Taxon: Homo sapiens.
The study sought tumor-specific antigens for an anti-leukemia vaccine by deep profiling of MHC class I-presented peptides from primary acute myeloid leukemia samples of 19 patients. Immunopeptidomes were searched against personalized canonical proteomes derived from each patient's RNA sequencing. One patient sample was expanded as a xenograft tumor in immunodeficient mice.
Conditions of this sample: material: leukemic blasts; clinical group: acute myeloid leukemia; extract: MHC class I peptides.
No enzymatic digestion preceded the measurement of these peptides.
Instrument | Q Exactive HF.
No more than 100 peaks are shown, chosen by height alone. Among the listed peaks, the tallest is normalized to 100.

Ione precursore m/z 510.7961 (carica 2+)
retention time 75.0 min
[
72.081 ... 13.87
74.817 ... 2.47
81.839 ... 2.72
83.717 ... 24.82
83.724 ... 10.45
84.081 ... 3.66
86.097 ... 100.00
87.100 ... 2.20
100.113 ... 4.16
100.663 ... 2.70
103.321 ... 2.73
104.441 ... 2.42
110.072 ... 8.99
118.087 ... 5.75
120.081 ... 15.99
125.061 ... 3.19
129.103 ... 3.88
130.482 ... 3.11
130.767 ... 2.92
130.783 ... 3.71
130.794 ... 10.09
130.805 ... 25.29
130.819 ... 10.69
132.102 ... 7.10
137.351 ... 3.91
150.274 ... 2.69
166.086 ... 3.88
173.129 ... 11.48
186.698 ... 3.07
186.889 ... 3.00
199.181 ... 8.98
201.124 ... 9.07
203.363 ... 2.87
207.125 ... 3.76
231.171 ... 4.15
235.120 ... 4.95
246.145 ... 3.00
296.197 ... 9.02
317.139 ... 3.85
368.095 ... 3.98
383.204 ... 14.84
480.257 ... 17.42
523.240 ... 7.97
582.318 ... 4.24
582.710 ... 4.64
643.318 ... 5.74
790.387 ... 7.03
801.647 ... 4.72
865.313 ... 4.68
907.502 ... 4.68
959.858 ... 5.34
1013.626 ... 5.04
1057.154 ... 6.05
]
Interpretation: ISIINPHNL
How sure: 99%
Mods: none
Elemental formula: C46H77N13O13
Theoretical neutral mass: 1019.5764 Da
Precursor mass error: +1.2 ppm
Backbone bonds with an ion: 6 of 8
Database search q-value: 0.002
Protein: Microtubule-actin cross-linking factor 1, isoforms 1/2/3/4/5 (MACF1, Q9UPN3)
Protein's organism: Homo sapiens
Residues whose order the peaks leave open: I3-N5
Peak assignments:
L/I immonium: 86.10
L/I immonium M+1: 87.10
H immonium: 110.07
y1: 132.10
a2: 173.13
b2: 201.12
PH-CO internal: 207.13
PH internal: 235.12
y2: 246.15
b3-H2O: 296.20
y3: 383.20
y4: 480.26
y8: 907.50